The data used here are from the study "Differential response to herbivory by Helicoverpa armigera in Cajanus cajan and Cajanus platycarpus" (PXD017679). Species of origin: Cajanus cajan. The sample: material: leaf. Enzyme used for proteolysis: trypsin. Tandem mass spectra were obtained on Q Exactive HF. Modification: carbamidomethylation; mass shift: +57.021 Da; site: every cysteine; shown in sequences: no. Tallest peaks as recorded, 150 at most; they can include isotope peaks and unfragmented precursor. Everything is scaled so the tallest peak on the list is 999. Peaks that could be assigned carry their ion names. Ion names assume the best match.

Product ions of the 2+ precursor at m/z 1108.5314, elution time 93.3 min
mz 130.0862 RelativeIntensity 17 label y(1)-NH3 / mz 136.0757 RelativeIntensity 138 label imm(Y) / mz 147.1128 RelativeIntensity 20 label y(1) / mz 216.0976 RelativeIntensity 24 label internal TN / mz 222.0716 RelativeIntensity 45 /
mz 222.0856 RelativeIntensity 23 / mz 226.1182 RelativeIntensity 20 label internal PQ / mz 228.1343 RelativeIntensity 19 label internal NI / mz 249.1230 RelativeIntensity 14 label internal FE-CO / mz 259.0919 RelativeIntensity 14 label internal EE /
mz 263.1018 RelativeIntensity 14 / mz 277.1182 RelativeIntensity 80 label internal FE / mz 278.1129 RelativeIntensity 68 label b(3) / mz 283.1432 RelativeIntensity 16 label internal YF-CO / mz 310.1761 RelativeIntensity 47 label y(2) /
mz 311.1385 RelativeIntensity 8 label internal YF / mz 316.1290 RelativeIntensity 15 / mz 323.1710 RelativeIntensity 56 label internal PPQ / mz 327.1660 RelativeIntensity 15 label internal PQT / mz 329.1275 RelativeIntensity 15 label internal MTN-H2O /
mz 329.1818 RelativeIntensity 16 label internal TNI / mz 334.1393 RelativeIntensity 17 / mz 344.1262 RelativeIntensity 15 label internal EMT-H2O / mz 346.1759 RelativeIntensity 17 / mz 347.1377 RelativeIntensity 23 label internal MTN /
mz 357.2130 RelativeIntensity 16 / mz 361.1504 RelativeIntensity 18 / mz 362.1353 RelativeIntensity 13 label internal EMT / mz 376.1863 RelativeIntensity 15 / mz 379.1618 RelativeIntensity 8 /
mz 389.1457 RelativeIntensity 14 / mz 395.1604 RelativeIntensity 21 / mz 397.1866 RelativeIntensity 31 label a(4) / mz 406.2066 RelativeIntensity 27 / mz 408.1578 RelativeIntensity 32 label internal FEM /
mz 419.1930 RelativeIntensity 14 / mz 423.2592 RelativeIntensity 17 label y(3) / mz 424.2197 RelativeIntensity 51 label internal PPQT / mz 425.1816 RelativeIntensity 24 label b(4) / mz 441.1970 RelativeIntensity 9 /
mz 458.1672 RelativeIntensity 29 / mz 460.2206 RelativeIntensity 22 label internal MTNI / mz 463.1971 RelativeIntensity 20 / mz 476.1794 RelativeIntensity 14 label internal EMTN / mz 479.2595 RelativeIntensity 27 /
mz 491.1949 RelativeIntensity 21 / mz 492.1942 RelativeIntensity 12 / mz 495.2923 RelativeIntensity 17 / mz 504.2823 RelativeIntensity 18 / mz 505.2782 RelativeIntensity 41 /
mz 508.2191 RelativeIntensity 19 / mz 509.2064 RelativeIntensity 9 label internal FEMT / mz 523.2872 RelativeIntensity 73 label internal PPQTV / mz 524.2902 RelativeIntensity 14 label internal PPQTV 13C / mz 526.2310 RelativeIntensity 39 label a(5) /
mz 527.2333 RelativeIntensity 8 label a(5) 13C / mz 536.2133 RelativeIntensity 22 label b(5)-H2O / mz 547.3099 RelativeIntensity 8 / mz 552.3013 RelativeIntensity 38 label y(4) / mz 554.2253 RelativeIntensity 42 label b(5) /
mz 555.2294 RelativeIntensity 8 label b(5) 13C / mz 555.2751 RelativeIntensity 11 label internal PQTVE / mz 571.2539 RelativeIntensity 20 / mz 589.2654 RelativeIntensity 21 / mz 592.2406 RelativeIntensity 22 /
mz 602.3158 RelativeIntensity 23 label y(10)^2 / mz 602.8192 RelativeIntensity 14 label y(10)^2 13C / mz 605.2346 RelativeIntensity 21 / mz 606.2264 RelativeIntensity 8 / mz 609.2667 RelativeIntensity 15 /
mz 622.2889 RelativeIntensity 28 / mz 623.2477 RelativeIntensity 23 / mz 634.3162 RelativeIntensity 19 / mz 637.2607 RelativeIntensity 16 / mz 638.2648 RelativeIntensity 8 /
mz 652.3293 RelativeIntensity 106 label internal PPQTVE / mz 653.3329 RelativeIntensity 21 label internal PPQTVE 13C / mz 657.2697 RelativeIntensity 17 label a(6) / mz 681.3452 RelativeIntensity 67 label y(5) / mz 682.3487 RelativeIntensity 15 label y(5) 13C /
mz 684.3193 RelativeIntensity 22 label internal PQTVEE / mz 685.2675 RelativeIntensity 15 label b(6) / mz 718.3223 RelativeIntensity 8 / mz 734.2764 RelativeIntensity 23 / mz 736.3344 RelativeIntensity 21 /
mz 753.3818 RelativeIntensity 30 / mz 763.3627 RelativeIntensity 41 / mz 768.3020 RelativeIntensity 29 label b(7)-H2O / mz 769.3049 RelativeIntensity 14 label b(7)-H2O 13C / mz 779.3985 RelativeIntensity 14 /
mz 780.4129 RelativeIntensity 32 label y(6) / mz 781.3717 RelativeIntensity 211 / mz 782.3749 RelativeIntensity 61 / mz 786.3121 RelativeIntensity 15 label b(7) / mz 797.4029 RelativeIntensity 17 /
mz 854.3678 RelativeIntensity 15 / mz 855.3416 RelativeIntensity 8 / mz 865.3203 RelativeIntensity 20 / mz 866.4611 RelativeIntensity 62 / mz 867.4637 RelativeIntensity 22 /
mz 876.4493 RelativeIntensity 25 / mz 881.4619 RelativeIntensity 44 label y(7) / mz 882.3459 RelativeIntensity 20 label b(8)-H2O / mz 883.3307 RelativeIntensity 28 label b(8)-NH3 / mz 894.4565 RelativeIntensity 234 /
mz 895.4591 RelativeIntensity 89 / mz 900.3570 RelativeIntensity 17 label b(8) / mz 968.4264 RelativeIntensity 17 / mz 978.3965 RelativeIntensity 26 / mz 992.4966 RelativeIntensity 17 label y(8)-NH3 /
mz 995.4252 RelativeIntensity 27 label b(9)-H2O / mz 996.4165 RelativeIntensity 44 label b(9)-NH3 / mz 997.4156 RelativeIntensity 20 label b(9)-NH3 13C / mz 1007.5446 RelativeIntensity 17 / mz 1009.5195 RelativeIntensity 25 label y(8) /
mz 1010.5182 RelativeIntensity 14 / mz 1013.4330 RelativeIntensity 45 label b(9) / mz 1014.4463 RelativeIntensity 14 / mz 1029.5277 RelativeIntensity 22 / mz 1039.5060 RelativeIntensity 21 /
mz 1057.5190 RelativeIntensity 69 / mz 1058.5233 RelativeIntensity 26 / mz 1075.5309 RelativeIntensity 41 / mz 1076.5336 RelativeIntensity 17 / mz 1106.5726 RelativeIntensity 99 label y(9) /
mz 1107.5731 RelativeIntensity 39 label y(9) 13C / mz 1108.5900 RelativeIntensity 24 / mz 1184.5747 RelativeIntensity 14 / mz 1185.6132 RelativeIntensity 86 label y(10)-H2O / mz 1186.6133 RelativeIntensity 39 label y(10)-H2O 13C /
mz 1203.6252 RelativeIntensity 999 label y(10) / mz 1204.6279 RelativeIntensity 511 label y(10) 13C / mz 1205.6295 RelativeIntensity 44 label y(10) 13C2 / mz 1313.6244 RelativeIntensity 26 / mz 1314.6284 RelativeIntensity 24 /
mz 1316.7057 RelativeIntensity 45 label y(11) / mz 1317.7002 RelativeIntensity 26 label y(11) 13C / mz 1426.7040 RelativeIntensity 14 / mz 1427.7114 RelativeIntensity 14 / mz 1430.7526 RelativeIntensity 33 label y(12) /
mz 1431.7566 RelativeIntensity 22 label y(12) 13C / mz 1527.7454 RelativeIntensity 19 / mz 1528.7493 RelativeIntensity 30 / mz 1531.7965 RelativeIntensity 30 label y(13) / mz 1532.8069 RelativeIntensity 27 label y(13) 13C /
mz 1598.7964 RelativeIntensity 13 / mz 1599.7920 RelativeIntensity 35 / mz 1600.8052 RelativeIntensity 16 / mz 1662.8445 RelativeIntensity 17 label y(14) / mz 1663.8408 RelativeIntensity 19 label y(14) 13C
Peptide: GGYFEMTNIPPQTVEEIYK (0.99)
Modifications: none; Formula: C101H150N22O32S; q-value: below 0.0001; Taxon: Cajanus cajan
Likely co-fragmented peptide: LKDFLATIESSSTFQSEIAK/2 at m/z 1108.08, with b(3) 357.2130, b(4) 504.2823, y(5) 547.3099, y(9) 1010.5182, y(11) 1184.5747, y(12) 1313.6244, y(13) 1426.7040, y(14) 1527.7454, y(15) 1598.7964